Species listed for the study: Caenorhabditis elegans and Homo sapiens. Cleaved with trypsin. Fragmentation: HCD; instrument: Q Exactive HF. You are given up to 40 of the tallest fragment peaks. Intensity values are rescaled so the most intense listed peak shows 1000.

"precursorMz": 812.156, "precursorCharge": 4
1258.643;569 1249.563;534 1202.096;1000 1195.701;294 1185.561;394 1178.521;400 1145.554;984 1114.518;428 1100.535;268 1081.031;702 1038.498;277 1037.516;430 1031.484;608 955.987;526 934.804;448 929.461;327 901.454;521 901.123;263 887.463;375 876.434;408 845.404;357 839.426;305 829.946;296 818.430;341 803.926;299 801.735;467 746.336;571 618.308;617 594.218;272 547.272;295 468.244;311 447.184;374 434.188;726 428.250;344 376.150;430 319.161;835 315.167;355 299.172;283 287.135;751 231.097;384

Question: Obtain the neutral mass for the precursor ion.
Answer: Using (m/z − 1.00728) × 4, the mass is 3244.595 Da.

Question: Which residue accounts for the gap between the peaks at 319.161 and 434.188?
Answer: The residue matching the gap of 115.027 is aspartate (D), residue mass 115.027.

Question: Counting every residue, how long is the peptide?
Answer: 30 residues.

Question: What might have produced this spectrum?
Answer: VNTETGQIIESYHDQTGRVEAVSIAIDDGK
Est. probability: 99%
Next best: none

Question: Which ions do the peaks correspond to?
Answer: internal TE (231.097), internal TGQ (287.135), internal GQI (299.172), b3 (315.167), y3 (319.161), y4 (434.188), y5 (547.272), y6 (618.308), y22^3+ (801.735), y8 (818.430), y16^2+ (829.946), y23^3+ (839.426), y17^2+ (887.463), y25^3+ (901.123), y25^3+ isotope (901.454), y26^3+ (934.804), y18^2+ (955.987), y19^2+ (1037.516), y20^2+ (1081.031), y11-NH3 (1100.535), y21^2+ (1145.554), y22^2+ (1202.096), y23^2+ (1258.643)

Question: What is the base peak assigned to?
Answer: m/z 1202.096 represents y22^2+, namely the last 22 residues (IESYHDQTGRVEAVSIAIDDGK), charge 2+.

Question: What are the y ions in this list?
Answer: y3, y4, y5, y6, y8, y16, y17, y18, y19, y20, y21, y22, y23, y25 and y26.

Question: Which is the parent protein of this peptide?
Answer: Strictosidine synthase conserved region domain-containing protein (CELE_T12G3.4, Q22437, Caenorhabditis elegans), residues 400 to 429.